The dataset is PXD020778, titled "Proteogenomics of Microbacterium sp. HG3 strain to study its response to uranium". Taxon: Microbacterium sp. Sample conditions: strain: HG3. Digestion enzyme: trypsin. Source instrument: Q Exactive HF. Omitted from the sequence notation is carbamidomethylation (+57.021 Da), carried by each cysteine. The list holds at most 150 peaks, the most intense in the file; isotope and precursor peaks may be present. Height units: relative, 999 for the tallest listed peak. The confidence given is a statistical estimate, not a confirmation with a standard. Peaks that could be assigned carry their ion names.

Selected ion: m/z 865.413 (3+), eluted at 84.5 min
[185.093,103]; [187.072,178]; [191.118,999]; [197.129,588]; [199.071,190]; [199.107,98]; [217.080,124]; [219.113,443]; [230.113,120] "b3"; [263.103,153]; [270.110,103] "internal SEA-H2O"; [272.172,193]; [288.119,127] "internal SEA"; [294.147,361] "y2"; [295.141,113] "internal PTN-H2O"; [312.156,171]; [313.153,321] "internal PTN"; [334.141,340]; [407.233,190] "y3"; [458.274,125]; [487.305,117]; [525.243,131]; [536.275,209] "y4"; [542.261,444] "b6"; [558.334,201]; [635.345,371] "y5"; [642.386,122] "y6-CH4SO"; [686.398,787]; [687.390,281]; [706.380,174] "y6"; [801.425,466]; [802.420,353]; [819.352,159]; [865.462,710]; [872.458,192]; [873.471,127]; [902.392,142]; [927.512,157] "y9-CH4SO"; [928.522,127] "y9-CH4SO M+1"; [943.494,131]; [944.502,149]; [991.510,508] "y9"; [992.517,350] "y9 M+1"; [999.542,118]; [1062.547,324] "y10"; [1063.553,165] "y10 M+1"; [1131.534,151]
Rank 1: AASPTNPYSEAGVDTAAGDLAVELM[Oxidation]K
ID confidence: probable
Other possibilities: none
Formula: C110H176N28O42S; Calculated monoisotopic mass: 2593.2218 Da; Explained intensity: 35%; Bonds covered: 9 of 25; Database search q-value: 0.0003; Protein match: Phosphoribosylformylglycinamidine cyclo-ligase (purM, A0AAJ6APH3); Measured neutral mass: 2593.217 Da; Order taken from the database: A1-S3, P4-N6, P7-A16, G18-L20, M25-K26